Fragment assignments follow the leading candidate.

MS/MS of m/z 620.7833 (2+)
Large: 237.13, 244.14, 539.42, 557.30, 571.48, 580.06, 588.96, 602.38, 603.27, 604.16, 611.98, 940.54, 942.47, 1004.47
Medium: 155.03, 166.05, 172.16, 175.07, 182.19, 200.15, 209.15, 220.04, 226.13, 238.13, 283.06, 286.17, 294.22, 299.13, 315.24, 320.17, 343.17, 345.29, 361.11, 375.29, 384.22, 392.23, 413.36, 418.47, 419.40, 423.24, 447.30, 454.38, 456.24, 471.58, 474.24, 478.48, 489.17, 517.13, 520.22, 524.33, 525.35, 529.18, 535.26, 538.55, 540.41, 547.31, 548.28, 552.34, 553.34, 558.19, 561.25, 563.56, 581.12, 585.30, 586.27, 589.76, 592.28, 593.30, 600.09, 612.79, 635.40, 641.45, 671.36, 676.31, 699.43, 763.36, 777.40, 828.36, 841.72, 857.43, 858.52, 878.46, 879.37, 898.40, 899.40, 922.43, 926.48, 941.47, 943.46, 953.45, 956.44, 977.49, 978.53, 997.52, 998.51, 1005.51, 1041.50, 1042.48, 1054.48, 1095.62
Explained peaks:
244.14 → y2
315.24 → y3
641.45 → y5
857.43 → y7
1004.47 → y8
571.48 → y9^2
237.13 → b2
384.22 → b3
763.36 → b6
926.48 → b7
997.52 → b8
226.13 → y2-18
209.15 → a2
611.98 → p-18^2
858.52 → y7 isotope
1005.51 → y8 isotope
Leading candidate: VHM[+15.9949]SEYYAPK 0.90
PTMs: oxidation on M3 | Theoretical neutral mass: 1239.5594 Da | Intensity explained: 26% | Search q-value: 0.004 | Measured neutral mass: 1239.552 Da | Order not shown by the fragments: S4-E5, P9-K10

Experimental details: Conditions of this sample: organism: enrichment culture (Acetobacterium wieringae and Comamonas sp.); material: cells; medium: H2/bicarbonate minimal medium; treatment: no isoprene; time: 10 days. The proteins were cleaved with trypsin. Instrument: Orbitrap Fusion Lumos (fragmentation by HCD). Fragments were measured at unit resolution, so match them within 0.5 m/z.